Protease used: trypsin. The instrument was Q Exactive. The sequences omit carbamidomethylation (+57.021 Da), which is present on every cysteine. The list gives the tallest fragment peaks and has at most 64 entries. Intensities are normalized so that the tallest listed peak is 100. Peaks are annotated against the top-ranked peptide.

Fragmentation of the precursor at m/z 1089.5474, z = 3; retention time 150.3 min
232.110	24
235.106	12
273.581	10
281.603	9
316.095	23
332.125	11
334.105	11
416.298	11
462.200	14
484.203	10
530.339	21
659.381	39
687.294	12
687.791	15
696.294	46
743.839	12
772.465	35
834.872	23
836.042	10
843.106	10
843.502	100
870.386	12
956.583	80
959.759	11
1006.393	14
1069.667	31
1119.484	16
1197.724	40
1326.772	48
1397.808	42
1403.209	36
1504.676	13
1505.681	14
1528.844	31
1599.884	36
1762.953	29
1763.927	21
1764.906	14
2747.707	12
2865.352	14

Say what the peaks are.
y3 416.298 | y4 530.339 | y5 659.381 | y6 772.465 | y7 843.502 | y8 956.583 | y9 1069.667 | y10 1197.724 | y11 1326.772 | y12 1397.808 | y13 1528.844 | y14 1599.884 | y15 1762.953 | b10 1119.484 | b14 1504.676 | b13-H2O 2+ 687.294 | b13-NH3 2+ 687.791 | b14-H2O 2+ 743.839 | internal YA 235.106 | internal MAE 332.125 | b14 M+1 1505.681

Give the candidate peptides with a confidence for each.
(+42.01)-STSKPNM(+15.99)SDLGQSLYAMAEQLIALENRLK
P(correct): 0.99

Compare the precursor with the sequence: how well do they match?
Theoretical m/z = 1089.5514, thus error = -3.6 ppm.